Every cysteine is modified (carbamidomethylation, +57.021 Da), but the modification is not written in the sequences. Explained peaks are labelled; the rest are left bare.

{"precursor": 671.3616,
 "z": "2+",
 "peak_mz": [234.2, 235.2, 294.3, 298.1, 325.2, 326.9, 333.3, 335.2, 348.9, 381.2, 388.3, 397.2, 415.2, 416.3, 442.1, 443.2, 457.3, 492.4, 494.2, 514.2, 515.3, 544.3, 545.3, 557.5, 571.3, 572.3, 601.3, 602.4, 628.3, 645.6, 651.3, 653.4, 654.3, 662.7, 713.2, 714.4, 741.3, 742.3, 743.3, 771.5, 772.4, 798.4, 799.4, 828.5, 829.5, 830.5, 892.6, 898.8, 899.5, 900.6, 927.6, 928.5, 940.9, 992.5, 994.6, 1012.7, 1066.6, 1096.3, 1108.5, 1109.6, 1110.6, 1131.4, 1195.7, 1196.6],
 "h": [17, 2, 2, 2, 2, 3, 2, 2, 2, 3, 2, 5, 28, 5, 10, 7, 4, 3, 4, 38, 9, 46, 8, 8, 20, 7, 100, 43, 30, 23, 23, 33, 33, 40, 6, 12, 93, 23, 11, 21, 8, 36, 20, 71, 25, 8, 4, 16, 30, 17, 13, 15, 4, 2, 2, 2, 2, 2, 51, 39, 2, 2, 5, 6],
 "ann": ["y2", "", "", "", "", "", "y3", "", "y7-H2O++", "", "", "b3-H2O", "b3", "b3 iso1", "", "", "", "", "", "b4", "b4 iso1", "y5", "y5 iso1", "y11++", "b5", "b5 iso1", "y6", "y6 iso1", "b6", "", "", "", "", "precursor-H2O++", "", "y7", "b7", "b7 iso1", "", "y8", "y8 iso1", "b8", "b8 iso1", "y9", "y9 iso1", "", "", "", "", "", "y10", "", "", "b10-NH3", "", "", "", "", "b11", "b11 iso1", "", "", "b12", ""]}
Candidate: [+27.9949]-SLWVGGIGPNVSK (confidence 85%)
PTMs: formylation on the N-terminus
Elemental formula: C61H96N16O18
Theoretical neutral mass: 1340.7089 Da
Precursor error: -0.2 ppm
Intensity explained: 74%
Cleavages seen: 10 of 12
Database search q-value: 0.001
Measured neutral mass: 1340.709 Da
Order not fixed by the main ion series: S1-L2, P9-N10

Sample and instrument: The sample was taken from Arabidopsis thaliana. Digestion of the proteins employed trypsin. Instrument = LTQ Orbitrap Velos. MS2 resolution: low (0.5 m/z tolerance).